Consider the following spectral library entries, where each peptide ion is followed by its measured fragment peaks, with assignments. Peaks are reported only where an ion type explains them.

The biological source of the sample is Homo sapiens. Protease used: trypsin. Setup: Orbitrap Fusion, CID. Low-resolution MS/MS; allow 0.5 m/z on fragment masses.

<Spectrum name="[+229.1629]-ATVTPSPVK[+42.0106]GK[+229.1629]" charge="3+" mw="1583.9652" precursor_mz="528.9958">
<mz_array>433.39 576.91 400.36 786.30 602.31 492.55 603.38 567.88 302.32 376.25 442.14 605.31 787.33 982.49 604.47 501.30 586.36</mz_array>
<intensity_array>100 90 87 38 32 30 26 23 20 15 12 9 8 8 8 7 4</intensity_array>
<ion>"y2 or b7-H2O 2+" "b9 2+" "y5 2+" "b6" "b4" "y7 2+" "y3" "b9-H2O 2+" "y3 2+" "y1" "b7 2+" "b10 2+" "b6 isotope" "b8" "y3 isotope" "b3" "y3-NH3"</ion>
</Spectrum>
Probability correct: 0.99

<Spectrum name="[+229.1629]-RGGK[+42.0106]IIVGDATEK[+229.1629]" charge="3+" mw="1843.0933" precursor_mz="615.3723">
<mz_array>606.41 584.48 498.44 448.88 677.32 376.21 849.42 526.97 670.51 505.39 792.41 734.94 948.41 678.48 783.58</mz_array>
<intensity_array>100 63 30 22 17 16 16 16 10 9 7 7 6 5 4</intensity_array>
<ion>"y3" "b9 2+" "b7 2+" "b6 2+" "y4" "y1" "y6" "b8 2+" "b4 or b11 2+" "y2" "y5" "b12 2+" "y7" "y4 isotope" "b5"</ion>
</Spectrum>
Probability correct: 0.99

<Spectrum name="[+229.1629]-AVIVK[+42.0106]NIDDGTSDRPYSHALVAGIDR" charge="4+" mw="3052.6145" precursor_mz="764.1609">
<mz_array>743.39 605.92 747.35 908.27 744.28 612.41 965.72 531.18 782.38 460.13 829.02 1052.16 814.35 720.21</mz_array>
<intensity_array>100 86 78 59 49 47 43 31 26 23 21 19 15 14</intensity_array>
<ion>"y7" "y17 3+" "b18 3+" "y17 2+" "y7 isotope" "b4" "y18 2+" "y5" "b5" "y4" "y15 2+" "b17 2+" "y8" "y20 3+"</ion>
</Spectrum>
Probability correct: 0.99

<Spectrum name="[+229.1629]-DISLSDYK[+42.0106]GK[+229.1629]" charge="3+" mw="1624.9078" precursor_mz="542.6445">
<mz_array>597.49 433.24 588.54 603.36 302.34 383.90 860.37 376.31 536.77 625.78 1023.46 604.54 484.86 861.48 658.26 1024.50 745.25 616.78 458.24 430.78 377.43 503.23 746.27</mz_array>
<intensity_array>100 94 21 21 19 16 14 11 10 8 7 6 5 5 4 4 3 3 2 2 2 2 2</intensity_array>
<ion>"b8 2+" "y2" "b8-H2O 2+" "y3" "y3 2+" "y4 2+" "b6" "y1" "precursor-H2O 3+" "b9 2+" "b7" "y3 isotope" "y6 2+" "b6 isotope" "b4" "b7 isotope" "b5" "b9-H2O 2+" "b2" "b6 2+" "y1 isotope" "b7-H2O 2+" "b5 isotope"</ion>
</Spectrum>
Probability correct: 0.99

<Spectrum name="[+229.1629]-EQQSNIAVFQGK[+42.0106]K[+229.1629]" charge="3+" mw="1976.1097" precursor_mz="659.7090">
<mz_array>550.36 500.88 603.41 376.32 638.69 623.94 465.43 716.34 439.92 1099.60 731.44 878.50 546.41 1000.57 604.45 732.59 1100.67</mz_array>
<intensity_array>100 85 73 60 52 47 38 37 34 26 25 25 18 16 10 8 6</intensity_array>
<ion>"b8 2+" "b7 2+" "y3" "y1" "y9 2+" "b9 2+" "b6 2+" "b11 2+" "y5 2+" "b8" "y4" "y5" "y2" "b7" "y3 isotope" "y4 isotope" "b8 isotope"</ion>
</Spectrum>
Probability correct: 0.99

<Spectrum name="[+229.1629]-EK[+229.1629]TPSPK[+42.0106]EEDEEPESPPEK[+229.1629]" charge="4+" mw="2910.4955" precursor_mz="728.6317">
<mz_array>950.65 1107.27 350.27 699.47 602.28 506.85 1063.59 1098.58 603.28 301.72 764.05 786.46 376.21 505.36 886.23</mz_array>
<intensity_array>100 99 67 34 33 28 27 10 8 8 7 7 6 6 5</intensity_array>
<ion>"b12 2+" "b15 2+" "y4 2+" "y4" "y3" "y7 2+" "b14 2+" "b6 or y17 2+" "y3 isotope" "y3 2+" "b9 2+" "y5" "y1" "y2" "b11 2+"</ion>
</Spectrum>
Probability correct: 0.99